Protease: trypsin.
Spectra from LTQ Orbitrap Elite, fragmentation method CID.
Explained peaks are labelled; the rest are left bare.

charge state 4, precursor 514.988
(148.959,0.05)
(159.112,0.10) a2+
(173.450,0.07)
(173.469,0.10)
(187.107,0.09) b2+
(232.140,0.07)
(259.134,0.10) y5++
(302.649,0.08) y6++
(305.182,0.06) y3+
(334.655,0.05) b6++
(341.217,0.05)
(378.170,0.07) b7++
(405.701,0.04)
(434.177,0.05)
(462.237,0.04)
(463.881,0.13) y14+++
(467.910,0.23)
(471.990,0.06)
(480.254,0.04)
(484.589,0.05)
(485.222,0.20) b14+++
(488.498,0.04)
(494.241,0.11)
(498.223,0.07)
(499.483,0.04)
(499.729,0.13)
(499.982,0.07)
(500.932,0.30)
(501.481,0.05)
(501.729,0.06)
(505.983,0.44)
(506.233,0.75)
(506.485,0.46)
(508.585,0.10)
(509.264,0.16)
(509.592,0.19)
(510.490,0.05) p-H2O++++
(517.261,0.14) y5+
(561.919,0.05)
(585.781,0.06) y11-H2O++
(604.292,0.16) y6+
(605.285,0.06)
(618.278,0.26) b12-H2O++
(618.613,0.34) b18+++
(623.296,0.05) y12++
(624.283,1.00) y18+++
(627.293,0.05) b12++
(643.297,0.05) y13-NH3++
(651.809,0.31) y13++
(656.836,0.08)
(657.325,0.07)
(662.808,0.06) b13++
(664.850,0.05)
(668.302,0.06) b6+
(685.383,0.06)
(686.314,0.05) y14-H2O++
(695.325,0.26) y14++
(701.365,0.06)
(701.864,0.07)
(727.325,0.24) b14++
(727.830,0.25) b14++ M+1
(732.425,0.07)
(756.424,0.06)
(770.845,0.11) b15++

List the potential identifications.
- SVNHETSGGRPMAESPDTGK, confident

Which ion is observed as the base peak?
For m/z 624.283, the assignment is y18+++: the last 18 residues (NHETSGGRPMAESPDTGK), charge 3+.

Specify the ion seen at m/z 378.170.
The peak at m/z 378.170 belongs to b7++, i.e. the first 7 residues (SVNHETS), charge 2+.

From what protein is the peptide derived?
SH3 domain-containing protein 19 (Sh3d19, Q91X43), residues 114 to 133.